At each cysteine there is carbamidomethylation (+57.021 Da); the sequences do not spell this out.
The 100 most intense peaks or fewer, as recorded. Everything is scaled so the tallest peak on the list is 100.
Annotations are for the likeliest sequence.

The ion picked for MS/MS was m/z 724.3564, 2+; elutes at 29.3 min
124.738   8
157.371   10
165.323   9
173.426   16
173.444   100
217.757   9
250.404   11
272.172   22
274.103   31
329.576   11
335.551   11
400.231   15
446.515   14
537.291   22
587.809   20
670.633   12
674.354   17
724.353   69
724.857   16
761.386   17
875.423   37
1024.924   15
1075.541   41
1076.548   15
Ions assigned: 272.172 is y2 | 274.103 is b3 | 400.231 is y3 | 537.291 is y4 | 587.809 is y10++ | 674.354 is y5 | 724.353 is precursor++ | 724.857 is precursor++ 13C | 761.386 is y6 | 875.423 is y7 | 1075.541 is y9 | 1076.548 is y9 13C
Putative peptide: SADVSLNSHHQPR
Match confidence: 99%
Modifications: none; Monoisotopic mass: 1446.6964 Da; Error: +1.3 ppm; Matched intensity: 59%; Bonds covered: 8 of 12; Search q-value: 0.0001; From protein: Predicted gene, 56924 (Gm56924, A0A8V5KY98); Residues: 116-128; Observed mass: 1446.698 Da; Residues the ladder does not order: S1-D3, S5-L6, P12-R13

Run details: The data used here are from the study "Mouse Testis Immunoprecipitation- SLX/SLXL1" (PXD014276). The biological material was derived from Mus musculus. Experimental condition: material: testis lysate; treatment: SLX/SLXL1 antibody immunoprecipitation. The peptides result from digestion with trypsin. Fragmented using HCD.